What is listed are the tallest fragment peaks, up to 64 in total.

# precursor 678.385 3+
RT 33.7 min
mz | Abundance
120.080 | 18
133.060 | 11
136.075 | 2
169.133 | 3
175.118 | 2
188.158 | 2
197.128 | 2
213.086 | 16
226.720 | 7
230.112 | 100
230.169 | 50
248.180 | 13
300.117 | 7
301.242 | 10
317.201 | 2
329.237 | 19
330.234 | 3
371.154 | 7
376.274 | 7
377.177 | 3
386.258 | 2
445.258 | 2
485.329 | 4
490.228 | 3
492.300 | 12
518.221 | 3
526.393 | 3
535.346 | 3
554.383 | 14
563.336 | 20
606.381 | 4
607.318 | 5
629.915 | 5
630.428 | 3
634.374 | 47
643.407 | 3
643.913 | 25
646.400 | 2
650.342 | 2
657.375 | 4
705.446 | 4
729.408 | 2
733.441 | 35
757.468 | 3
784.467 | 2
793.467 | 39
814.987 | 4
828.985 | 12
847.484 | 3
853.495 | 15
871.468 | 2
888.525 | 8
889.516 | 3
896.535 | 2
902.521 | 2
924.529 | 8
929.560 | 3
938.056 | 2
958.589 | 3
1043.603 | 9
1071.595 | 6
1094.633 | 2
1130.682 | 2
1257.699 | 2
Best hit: [TMT6plex]-VYAAVPVK[TMT6plex]PSDAFPN
Est. probability: 99%
Mods: a TMT 6/10/11-plex tag on the N-terminus and a TMT 6/10/11-plex tag on K8; Intensity explained: 79%; Backbone bonds with an ion: 11 of 14
Explained peaks: y1 133.06, y2 230.11, y3 377.18, b1 329.24, b2 492.30, b3 563.34, b4 634.37, b5 733.44, b7 929.56, b8 2+ 643.91, b11 2+ 793.47, b12 2+ 828.99, b13 2+ 902.52, y2-NH3 213.09, b11-H2O 2+ 784.47, a1 301.24, a3 535.35, a4 606.38, a5 705.45, int(VP-CO) 169.13, int(VP) 197.13, int(PSD) 300.12, int(PSDA) 371.15, int(PSDAF) 518.22, int(PVK[TMT6plex]) 554.38, int(K[TMT6plex]PSD) 657.38, int(PVK[TMT6plex]PSD) 853.50, immonium F 120.08, immonium Y 136.08, whole tag 230.17, b1 isotope 330.23

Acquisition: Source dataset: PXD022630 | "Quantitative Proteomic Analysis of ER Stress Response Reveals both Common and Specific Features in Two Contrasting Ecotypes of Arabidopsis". The material is from Arabidopsis thaliana. Sample details: material: whole seedlings. Proteolysis: trypsin. Mass spectrometer Q Exactive, fragmentation HCD.